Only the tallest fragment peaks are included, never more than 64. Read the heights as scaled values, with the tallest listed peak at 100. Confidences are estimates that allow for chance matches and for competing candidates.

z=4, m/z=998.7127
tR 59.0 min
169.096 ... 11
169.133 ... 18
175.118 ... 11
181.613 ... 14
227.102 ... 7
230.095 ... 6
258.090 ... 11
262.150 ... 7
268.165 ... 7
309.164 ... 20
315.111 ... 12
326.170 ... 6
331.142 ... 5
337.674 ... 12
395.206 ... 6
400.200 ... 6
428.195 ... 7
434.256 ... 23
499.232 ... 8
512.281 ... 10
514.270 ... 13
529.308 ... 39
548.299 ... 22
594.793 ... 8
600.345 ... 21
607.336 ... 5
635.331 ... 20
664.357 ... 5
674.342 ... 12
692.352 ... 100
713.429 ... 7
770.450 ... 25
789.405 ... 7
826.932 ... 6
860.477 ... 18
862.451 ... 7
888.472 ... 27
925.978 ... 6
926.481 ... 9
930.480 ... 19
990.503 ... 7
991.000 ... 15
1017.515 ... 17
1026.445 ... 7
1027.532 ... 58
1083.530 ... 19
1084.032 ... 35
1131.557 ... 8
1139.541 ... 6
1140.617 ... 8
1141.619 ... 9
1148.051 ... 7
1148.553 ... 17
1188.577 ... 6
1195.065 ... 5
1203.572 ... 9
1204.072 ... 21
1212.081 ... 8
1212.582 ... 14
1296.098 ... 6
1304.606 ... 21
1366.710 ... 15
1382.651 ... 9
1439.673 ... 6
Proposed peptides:
* (tmtpro)-ENSGPVENGVS(ph)DQEGEEQAREPELPC(cam)GLAPAVSR (99%)
Mods: a TMTpro tag on the N-terminus, phosphorylation on S11 and carbamidomethylation on C26; Formula: C155[13C]7H261N46[15N]2O65PS; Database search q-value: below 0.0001; Protein: Gem-associated protein 5 (GEMIN5, Q8TEQ6); Species: Homo sapiens; Measured neutral mass: 3990.822 Da
Peak labels:
| m/z | ion |
|---|---|
| 175.118 | y1 |
| 262.150 | y2 |
| 529.308 | y5 |
| 600.345 | y6 |
| 713.429 | y7 |
| 770.450 | y8 |
| 930.480 | y9 |
| 1027.532 | y10 |
| 514.270 | y10^2+ |
| 1140.617 | y11 |
| 1366.710 | y13 |
| 925.978 | y17^2+ |
| 990.503 | y18^2+ |
| 1083.530 | y20^2+ |
| 1148.051 | y21^2+ |
| 1212.081 | y22^2+ |
| 434.256 | b1 |
| 548.299 | b2 |
| 635.331 | b3 |
| 692.352 | b4 |
| 789.405 | b5 |
| 888.472 | b6 |
| 1017.515 | b7 |
| 1131.557 | b8 |
| 1188.577 | b9 |
| 512.281 | y5-NH3 |
| 1139.541 | y21-NH3^2+ |
| 1203.572 | y22-NH3^2+ |
| 674.342 | b4-H2O |
| 607.336 | a3 |
| 664.357 | a4 |
| 860.477 | a6 |
| 169.096 | int(AP) |
| 227.102 | int(EP) |
| 230.095 | int(PC(cam)-CO) |
| 258.090 | int(PC(cam)) |
| 268.165 | int(PAV) |
| 315.111 | int(PC(cam)G) |
| 326.170 | int(PVE) |
| 331.142 | int(C(cam)GL) |
| 428.195 | int(LPC(cam)G) |
| 499.232 | int(PC(cam)GLA) |
| 926.481 | y17^2+ 13C |
| 991.000 | y18^2+ 13C |
| 1084.032 | y20^2+ 13C |
| 1141.619 | y11 13C |
| 1148.553 | y21^2+ 13C |
| 1204.072 | y22-NH3^2+ 13C |
| 1212.582 | y22^2+ 13C |

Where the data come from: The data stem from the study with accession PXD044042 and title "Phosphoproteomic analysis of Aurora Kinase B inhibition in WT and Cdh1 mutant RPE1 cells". The analysed material came from Homo sapiens. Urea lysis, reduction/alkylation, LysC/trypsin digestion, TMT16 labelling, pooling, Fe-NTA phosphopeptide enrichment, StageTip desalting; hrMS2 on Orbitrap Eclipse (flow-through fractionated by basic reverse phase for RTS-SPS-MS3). Recorded for this sample: strain: RPE1; material: cells; tmt mix: wild type and Cdh1 mutant, barasertib and untreated. For digestion, trypsin was used. Acquisition: HCD on Orbitrap Eclipse.